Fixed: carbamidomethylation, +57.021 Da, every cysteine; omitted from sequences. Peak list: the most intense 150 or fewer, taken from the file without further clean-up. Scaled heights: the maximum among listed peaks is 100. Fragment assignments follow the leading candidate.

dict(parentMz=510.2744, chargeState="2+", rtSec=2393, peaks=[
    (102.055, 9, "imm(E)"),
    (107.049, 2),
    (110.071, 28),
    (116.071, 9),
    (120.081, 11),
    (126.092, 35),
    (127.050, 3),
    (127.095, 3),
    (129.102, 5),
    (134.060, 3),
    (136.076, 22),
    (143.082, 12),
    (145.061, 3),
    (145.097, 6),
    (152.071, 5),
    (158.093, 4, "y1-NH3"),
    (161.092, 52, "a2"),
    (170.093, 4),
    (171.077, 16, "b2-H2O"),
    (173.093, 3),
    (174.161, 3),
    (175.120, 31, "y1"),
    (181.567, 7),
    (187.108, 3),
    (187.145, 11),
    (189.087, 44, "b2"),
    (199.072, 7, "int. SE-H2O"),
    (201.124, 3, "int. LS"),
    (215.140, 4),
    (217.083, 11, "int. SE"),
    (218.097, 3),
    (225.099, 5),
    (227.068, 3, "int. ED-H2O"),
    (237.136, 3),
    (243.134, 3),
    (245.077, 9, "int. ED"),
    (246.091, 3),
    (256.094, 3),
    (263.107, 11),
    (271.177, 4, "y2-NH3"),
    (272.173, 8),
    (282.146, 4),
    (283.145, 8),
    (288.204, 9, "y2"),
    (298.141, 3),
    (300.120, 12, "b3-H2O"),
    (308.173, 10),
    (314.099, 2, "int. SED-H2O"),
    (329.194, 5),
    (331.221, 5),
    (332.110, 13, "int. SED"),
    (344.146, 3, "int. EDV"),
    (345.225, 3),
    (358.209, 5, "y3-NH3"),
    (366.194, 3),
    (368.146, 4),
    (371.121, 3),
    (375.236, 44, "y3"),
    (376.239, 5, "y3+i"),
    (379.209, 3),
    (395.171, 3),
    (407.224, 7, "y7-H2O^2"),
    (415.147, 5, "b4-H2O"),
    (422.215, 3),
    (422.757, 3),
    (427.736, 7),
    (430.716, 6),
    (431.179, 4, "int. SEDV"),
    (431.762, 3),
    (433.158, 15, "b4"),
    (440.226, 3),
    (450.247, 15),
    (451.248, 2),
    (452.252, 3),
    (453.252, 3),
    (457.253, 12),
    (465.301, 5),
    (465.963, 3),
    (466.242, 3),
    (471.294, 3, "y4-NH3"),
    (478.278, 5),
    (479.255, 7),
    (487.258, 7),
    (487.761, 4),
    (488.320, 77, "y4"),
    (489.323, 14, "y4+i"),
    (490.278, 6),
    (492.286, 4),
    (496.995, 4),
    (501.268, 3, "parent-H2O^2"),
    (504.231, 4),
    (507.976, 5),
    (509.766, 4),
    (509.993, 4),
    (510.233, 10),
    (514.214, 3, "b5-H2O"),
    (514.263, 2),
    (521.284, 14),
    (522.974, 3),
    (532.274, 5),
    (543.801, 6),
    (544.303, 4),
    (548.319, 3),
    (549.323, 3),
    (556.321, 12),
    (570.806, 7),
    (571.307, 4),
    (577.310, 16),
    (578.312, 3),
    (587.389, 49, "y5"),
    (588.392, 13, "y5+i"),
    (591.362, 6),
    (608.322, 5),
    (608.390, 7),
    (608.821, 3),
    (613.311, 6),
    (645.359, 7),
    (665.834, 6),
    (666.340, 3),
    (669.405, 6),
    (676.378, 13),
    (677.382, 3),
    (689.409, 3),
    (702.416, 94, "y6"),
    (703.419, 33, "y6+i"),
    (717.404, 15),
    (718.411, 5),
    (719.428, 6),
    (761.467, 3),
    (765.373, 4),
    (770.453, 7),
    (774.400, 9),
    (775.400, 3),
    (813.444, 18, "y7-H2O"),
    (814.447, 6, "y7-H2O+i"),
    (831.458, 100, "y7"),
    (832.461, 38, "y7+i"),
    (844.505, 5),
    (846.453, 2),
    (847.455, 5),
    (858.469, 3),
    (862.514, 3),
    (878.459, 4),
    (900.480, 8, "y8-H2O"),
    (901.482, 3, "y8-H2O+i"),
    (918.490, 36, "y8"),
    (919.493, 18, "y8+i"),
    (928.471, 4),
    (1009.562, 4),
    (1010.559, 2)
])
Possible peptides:
1. TSEDVLSIR (secure)
Elemental formula: C42H74N12O17
Precursor mass error: +4.7 ppm
Intensity explained: 56%
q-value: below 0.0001
Neutral mass: 1018.534 Da
Residues whose order the peaks leave open: none

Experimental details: The sample under study is from Saccharomyces cerevisiae. Conditions of this sample: material: cells; medium: medium lacking leucine and uracil. Digestion was done with trypsin. Spectra were acquired by HCD fragmentation; the instrument was Orbitrap Eclipse.